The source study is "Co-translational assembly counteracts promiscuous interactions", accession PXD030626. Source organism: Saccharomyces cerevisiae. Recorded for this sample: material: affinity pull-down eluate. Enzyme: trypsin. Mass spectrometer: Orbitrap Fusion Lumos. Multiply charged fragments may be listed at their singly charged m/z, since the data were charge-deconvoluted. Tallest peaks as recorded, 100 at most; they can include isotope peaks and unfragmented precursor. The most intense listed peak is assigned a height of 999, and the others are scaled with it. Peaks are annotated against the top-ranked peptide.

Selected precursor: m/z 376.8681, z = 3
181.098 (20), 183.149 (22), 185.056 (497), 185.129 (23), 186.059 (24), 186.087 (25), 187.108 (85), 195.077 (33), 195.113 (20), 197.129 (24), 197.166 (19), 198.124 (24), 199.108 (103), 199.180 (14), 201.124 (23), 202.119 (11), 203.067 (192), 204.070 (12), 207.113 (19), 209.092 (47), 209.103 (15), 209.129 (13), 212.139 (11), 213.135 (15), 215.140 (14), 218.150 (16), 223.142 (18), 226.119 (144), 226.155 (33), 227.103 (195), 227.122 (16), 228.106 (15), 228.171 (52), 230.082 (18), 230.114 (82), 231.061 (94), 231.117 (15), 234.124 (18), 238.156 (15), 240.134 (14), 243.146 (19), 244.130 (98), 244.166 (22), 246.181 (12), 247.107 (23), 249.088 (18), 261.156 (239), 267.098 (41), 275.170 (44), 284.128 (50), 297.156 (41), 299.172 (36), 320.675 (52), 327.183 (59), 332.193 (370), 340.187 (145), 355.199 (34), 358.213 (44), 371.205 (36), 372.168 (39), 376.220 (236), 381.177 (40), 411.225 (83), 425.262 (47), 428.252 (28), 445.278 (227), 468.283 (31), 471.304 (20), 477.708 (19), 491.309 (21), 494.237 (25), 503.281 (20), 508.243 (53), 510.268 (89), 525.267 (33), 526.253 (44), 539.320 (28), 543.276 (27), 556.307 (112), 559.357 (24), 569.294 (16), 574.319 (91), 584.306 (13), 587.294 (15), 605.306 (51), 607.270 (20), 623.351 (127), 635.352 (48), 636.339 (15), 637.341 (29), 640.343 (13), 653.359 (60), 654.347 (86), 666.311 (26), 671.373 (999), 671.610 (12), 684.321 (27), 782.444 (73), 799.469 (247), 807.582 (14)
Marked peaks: 261.156 [y2] | 332.193 [y3] | 445.278 [y4] | 223.142 [y4²⁺] | 574.319 [y5] | 671.373 [y6] | 799.469 [y7] | 231.061 [b2] | 684.321 [b6] | 243.146 [y2-H2O] | 244.130 [y2-NH3] | 428.252 [y4-NH3] | 556.307 [y5-H2O] | 653.359 [y6-H2O] | 654.347 [y6-NH3] | 327.183 [y6-H2O²⁺] | 782.444 [y7-NH3] | 666.311 [b6-H2O] | 203.067 [a2] | 185.129 [int(LA)] | 186.087 [int(AN)] | 199.108 [int(PE-CO)] | 209.092 [int(PE-H2O)] | 226.155 [int(KP)] | 227.103 [int(PE)] | 228.171 [int(VK)] | 299.172 [int(LAN)] | 340.187 [int(PEL)] | 355.199 [int(KPE)] | 411.225 [int(PELA)] | 468.283 [int(KPEL)] | 525.267 [int(PELAN)] | 204.070 [a2 13C] | 228.106 [int(PE) 13C]
Peptide: DDVKPELANK
Probability correct: 99%
Mods: none; Chemical formula: C48H81N13O18; Mass error: +0.2 ppm; Matched intensity: 59%; Cleavages seen: 7 of 9; Protein's organism: Saccharomyces cerevisiae